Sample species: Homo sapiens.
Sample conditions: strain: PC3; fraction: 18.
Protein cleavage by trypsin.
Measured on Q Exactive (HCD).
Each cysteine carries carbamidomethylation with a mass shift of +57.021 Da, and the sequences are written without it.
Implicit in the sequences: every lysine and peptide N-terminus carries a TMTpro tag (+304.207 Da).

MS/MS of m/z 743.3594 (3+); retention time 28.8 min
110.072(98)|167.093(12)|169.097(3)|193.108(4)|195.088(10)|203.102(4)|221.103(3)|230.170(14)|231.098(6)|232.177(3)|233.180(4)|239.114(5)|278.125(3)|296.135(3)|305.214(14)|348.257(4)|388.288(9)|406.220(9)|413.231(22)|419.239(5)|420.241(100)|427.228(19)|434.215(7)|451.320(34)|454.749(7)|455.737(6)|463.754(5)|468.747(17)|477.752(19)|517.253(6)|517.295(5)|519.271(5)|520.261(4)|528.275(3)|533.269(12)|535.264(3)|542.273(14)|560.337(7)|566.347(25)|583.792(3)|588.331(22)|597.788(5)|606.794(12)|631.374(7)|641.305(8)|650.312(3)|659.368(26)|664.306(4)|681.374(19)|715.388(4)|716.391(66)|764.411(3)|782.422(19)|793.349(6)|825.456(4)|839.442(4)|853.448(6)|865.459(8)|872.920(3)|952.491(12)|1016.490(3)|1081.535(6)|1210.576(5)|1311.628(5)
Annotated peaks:
y1 +K: 451.320
y2 +D: 566.347
y3 +D: 681.374
y4 +T: 782.422
y6 +SM[+15.9949]: 1016.490
b1 +D: 420.241
b2 +P: 517.295
b3 +A: 588.331
b4 +A: 659.368
b5 +G: 716.391
b6 +H: 853.448
b6++: 427.228
b7++ +T: 477.752
b8++ +E: 542.273
b9++ +E: 606.794
b10++ +S: 650.312
y4-H2O: 764.411
y5-CH4SO: 865.459
y6-CH4SO: 952.491
y7-CH4SO: 1081.535
y8-CH4SO: 1210.576
y9-CH4SO: 1311.628
b7-H2O++: 468.747
b8-H2O++: 533.269
b9-H2O++: 597.788
b10-H2O++: 641.305
a3: 560.337
a4: 631.374
a6: 825.456
internal GH-CO: 167.093
internal PA: 169.097
internal GH: 195.088
internal TE-CO: 203.102
internal HT-H2O: 221.103
internal TE: 231.098
internal HT: 239.114
internal GHT-H2O: 278.125
internal GHT: 296.135
internal PAAGH: 434.215
internal PAAGHT: 535.264
imm. H: 110.072
cleaved tag: 305.214
Sequence: DPAAGHTEESM[+15.9949]TDDK
Assignment confidence: 0.99
Mods: oxidation on M11
Chemical formula: C79[13C]14H148N20[15N]4O36S
Theoretical neutral mass: 2227.0560 Da
Error: +0.2 ppm
Intensity explained: 83%
Bond coverage: 14 of 14
From protein: Proliferation marker protein Ki-67 (MKI67, P46013)
Order not shown by the fragments: none